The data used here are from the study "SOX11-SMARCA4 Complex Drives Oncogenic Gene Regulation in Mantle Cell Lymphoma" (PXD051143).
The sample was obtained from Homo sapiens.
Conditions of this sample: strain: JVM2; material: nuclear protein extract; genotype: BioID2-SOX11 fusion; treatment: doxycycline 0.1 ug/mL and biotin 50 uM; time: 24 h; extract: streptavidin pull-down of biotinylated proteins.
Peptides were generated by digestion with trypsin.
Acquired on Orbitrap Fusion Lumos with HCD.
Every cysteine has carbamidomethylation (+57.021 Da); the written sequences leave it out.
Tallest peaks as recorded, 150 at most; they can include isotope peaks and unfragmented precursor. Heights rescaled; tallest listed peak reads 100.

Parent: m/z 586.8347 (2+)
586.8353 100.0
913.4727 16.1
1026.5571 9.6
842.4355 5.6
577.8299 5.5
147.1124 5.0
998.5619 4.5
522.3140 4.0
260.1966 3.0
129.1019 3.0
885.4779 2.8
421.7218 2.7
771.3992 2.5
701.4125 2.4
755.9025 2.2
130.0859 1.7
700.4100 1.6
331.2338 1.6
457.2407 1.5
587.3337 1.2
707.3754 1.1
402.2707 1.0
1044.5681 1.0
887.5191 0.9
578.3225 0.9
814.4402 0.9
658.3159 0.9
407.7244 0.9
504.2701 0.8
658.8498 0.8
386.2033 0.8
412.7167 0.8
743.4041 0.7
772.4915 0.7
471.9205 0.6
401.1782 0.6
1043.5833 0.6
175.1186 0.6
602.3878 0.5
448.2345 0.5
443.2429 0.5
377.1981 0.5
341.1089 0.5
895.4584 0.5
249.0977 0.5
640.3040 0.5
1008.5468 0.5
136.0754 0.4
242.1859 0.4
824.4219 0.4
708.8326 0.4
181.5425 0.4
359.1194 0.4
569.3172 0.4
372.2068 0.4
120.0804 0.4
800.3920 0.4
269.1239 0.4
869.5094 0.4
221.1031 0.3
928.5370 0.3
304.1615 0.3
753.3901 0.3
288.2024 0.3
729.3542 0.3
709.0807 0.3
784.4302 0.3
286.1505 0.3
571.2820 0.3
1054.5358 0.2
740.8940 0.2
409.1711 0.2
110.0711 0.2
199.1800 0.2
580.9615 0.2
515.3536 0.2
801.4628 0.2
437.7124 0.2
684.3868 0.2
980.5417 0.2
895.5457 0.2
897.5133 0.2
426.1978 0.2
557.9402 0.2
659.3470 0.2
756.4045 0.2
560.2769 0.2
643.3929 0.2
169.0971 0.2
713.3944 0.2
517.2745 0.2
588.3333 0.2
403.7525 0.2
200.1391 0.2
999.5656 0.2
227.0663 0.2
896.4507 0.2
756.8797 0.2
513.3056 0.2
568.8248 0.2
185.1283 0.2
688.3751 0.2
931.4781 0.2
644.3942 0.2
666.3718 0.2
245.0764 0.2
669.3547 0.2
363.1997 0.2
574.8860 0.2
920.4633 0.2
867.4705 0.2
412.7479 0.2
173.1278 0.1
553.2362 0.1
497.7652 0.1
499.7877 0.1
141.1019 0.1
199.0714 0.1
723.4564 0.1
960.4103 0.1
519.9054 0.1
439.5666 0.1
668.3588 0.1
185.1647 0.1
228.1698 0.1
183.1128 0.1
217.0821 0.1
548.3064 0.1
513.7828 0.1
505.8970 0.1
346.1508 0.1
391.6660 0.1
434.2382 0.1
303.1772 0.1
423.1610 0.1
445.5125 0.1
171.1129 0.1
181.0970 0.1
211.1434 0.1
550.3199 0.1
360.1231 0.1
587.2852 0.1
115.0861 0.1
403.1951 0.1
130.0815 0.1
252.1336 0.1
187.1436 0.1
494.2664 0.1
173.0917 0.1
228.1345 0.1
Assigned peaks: y1-H2O (129.1019) | y1-NH3 (130.0859) | y1 (147.1124) | int(GL) (171.1129) | int(LA) (185.1283) | y2-H2O (242.1859) | y2 (260.1966) | b2-NH3 (269.1239) | b2 (286.1505) | y3 (331.2338) | b7-H2O 2+ (377.1981) | b7 2+ (386.2033) | b3 (401.1782) | y4 (402.2707) | b8-H2O 2+ (412.7167) | b8 2+ (421.7218) | b9-H2O 2+ (448.2345) | b9 2+ (457.2407) | y10-H2O 2+ (513.3056) | b10 2+ (513.7828) | y5 (515.3536) | y10 2+ (522.3140) | b5 (571.2820) | precursor-H2O 2+ (577.8299) | precursor-NH3 2+ (578.3225) | precursor 2+ (586.8353) | precursor 2+ M+1 (587.3337) | y6 (602.3878) | b6-H2O (640.3040) | b6 (658.3159) | a7 (743.4041) | b7-H2O (753.3901) | b7 (771.3992) | y8 (772.4915) | a8 (814.4402) | b8-H2O (824.4219) | b8 (842.4355) | y9-H2O (869.5094) | a9 (885.4779) | y9 (887.5191) | b9-H2O (895.4584) | b9-NH3 (896.4507) | b9 (913.4727) | a10 (998.5619) | a10 M+1 (999.5656) | b10-H2O (1008.5468) | b10 (1026.5571)
Peptide call: ERN(+0.98)GLSLAALK
Confidence in the match: confident
Modifications: deamidation on N3
Elemental formula: C50H89N15O17
Theoretical neutral mass: 1171.6561 Da
Bond coverage: 9 of 10
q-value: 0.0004
Order taken from the database: G4-L5